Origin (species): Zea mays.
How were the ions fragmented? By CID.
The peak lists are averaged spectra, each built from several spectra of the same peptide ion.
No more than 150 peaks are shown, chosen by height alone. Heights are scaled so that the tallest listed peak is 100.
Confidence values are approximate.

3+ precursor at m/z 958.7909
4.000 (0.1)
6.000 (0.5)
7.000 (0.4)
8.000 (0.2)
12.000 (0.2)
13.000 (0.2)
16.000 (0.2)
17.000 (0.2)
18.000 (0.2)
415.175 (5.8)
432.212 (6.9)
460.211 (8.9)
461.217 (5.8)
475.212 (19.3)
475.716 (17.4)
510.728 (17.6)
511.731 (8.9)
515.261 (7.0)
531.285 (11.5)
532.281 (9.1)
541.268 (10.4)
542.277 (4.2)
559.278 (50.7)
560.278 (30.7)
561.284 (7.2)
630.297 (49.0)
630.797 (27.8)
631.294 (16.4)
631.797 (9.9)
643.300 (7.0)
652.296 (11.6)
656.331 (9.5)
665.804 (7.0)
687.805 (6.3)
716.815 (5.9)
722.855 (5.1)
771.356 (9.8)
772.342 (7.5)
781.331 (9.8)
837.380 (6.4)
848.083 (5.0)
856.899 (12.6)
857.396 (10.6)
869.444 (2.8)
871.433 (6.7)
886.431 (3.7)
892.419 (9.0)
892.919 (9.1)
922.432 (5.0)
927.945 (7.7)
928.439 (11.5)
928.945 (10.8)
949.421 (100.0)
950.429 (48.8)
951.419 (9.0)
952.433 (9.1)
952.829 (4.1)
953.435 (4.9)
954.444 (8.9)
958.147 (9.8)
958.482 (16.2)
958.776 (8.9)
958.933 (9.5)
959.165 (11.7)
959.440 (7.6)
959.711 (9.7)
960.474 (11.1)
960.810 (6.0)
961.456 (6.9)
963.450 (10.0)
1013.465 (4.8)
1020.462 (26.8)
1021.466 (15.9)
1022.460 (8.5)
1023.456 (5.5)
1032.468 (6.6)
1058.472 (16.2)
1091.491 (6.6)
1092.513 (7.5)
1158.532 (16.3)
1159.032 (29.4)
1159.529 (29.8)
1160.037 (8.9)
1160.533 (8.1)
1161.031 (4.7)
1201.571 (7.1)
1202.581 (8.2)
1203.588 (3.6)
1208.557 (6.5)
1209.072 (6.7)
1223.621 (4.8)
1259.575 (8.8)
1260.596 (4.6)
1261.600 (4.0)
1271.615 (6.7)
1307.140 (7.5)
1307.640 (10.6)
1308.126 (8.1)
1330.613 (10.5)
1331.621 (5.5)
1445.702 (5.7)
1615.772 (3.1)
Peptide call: TATWVPDPYGIEIGDPAAAPAEGYEQR
Confidence: very strong
Theoretical neutral mass: 2873.3508 Da; Matched intensity: 68%; Residues whose order the peaks leave open: T1-W4, P8-Y9, G10-I11, I13-G14, P16-A17, P20-A21, G23-Y24, E25-R27
Fragment matches:
m/z 949.421: y8
m/z 559.278: b5
m/z 630.297: y12++
m/z 950.429: y8 isotope
m/z 560.278: b5 isotope
m/z 1159.529: y22++ 2nd isotope
m/z 1159.032: y22++ isotope
m/z 630.797: y12++ isotope
m/z 1020.462: y9
m/z 475.212: y8++
m/z 510.728: y9++
m/z 475.716: y8++ isotope
m/z 631.294: y12++ 2nd isotope
m/z 1158.532: y22++
m/z 1021.466: y9 isotope
m/z 652.296: y5
m/z 531.285: a5
m/z 1330.613: b12
m/z 541.268: b5-H2O
m/z 631.797: y12++ 3rd isotope
m/z 771.356: b7
m/z 781.331: y6
m/z 656.331: b6
m/z 952.433: y8 3rd isotope
m/z 951.419: y8 2nd isotope
m/z 460.211: b4
m/z 958.776: precursor+++
m/z 1160.037: y22++ 3rd isotope
m/z 1259.575: y12
m/z 1022.460: y9 2nd isotope
m/z 1202.581: b11 isotope
m/z 1092.513: y10 isotope
m/z 561.284: b5 2nd isotope
m/z 1201.571: b11
m/z 643.300: PDPYGI internal
m/z 432.212: y3
m/z 1091.491: y10
m/z 837.380: y16++
m/z 687.805: y13++
m/z 415.175: EIGD internal
m/z 461.217: b4 isotope
m/z 1331.621: b12 isotope
m/z 1023.456: y9 3rd isotope
m/z 922.432: y18++
m/z 1013.465: b9-H2O
m/z 1260.596: y12 isotope
m/z 542.277: b5-H2O isotope
m/z 1261.600: y12 2nd isotope
m/z 1203.588: b11 2nd isotope